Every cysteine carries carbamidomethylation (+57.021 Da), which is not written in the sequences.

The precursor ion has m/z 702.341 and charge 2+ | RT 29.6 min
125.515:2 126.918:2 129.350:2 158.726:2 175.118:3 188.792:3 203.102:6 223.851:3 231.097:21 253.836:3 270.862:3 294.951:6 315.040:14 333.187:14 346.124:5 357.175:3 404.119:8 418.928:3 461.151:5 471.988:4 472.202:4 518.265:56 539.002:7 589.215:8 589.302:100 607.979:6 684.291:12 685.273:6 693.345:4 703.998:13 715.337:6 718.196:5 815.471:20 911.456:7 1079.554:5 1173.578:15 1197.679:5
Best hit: TEDDQLIAGQSAR
Probability correct: 99%
Modified residues: none | Calculated monoisotopic mass: 1402.6688 Da | Intensity explained: 72% | Backbone bonds with an ion: 8 of 12
Assignments:
125.515 2 ?
126.918 2 ?
129.350 2 ?
158.726 2 ?
175.118 3 y1+
188.792 3 ?
203.102 6 a2+
223.851 3 ?
231.097 21 b2+
253.836 3 ?
270.862 3 ?
294.951 6 ?
315.040 14 ?
333.187 14 y3+
346.124 5 b3+
357.175 3 internal-DQL
404.119 8 ?
418.928 3 ?
461.151 5 b4+
471.988 4 ?
472.202 4 internal-DDQL
518.265 56 y5+
539.002 7 ?
589.215 8 b5+
589.302 100 y6+
607.979 6 ?
684.291 12 b6-H2O+
685.273 6 b6-NH3+
693.345 4 precursor-H2O++
703.998 13 ?
715.337 6 ?
718.196 5 ?
815.471 20 y8+
911.456 7 ?
1079.554 5 ?
1173.578 15 y11+
1197.679 5 ?

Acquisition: Taxonomy: Homo sapiens. MS/MS fragmentation: HCD.